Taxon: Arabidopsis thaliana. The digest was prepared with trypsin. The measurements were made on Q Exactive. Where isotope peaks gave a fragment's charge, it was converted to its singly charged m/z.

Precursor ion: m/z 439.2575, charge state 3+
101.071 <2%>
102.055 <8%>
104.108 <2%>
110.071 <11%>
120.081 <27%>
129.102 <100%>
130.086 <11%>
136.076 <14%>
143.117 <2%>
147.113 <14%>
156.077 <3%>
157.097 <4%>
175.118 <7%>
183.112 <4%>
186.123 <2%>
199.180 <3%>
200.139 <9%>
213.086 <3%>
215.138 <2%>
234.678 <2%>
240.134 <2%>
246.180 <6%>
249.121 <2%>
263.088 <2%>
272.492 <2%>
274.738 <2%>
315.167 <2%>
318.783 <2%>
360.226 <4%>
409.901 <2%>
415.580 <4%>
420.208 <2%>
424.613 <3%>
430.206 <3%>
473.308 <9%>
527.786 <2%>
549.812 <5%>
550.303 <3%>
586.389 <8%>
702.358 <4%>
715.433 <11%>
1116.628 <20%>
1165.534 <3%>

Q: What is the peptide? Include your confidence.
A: {"AKDSAKEIINVK": "99%"}

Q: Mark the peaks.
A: {"102.055": "imm(E)", "129.102": "y1-H2O", "130.086": "y1-NH3", "147.113": "y1", "183.112": "b2-NH3", "200.139": "b2", "246.180": "y2", "315.167": "b3", "360.226": "y3", "415.580": "y11^3+", "473.308": "y4", "549.812": "y10-H2O^2+", "550.303": "y10-NH3^2+", "586.389": "y5", "715.433": "y6", "1116.628": "y10"}